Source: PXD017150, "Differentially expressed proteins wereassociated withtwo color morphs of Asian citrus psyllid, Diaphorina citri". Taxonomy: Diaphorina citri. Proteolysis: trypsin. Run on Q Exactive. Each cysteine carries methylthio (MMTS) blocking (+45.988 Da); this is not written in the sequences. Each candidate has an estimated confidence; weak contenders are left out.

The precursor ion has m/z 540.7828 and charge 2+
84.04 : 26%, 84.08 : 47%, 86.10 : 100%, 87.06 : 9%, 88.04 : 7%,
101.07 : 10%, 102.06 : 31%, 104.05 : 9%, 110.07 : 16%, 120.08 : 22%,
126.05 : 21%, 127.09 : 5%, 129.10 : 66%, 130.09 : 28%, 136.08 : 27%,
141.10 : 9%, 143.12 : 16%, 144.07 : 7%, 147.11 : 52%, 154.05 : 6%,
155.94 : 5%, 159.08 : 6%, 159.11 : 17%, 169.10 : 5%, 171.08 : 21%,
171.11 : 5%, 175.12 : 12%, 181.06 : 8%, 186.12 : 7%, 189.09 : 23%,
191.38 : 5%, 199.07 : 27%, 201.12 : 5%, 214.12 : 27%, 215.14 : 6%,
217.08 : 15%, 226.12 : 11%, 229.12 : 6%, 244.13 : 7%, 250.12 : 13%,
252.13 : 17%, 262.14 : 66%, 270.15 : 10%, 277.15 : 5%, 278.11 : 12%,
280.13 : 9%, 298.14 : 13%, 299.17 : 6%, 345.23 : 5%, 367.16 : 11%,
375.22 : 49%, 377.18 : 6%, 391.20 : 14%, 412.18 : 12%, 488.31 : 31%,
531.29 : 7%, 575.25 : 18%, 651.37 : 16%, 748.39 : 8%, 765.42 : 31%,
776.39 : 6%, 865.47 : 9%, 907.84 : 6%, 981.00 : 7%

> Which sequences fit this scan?
ESVNYLLDK - near certain, 99%

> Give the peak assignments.
147.11 is y1; 262.14 is y2; 375.22 is y3; 488.31 is y4; 651.37 is y5; 765.42 is y6; 217.08 is b2; 129.10 is y1-H2O; 130.09 is y1-NH3; 244.13 is y2-H2O; 748.39 is y6-NH3; 199.07 is b2-H2O; 298.14 is b3-H2O; 412.18 is b4-H2O; 575.25 is b5-H2O; 102.06 is a1; 189.09 is a2; 186.12 is int VN-CO; 201.12 is int LD-CO; 214.12 is int VN; 229.12 is int LD; 250.12 is int NY-CO; 277.15 is int YL; 278.11 is int NY; 377.18 is int VNY; 391.20 is int NYL; 84.04 is imm. E-H2O; 84.08 is imm. K-NH3; 86.10 is imm. L/I; 87.06 is imm. N; 88.04 is imm. D; 136.08 is imm. Y

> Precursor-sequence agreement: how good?
Since the calculated m/z is 540.7822, the error works out to +1.1 ppm.

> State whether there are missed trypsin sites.
The peptide contains none.

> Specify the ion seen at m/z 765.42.
The ion observed at m/z 765.42 is y6. It represents the last 6 residues (NYLLDK), charge 1+.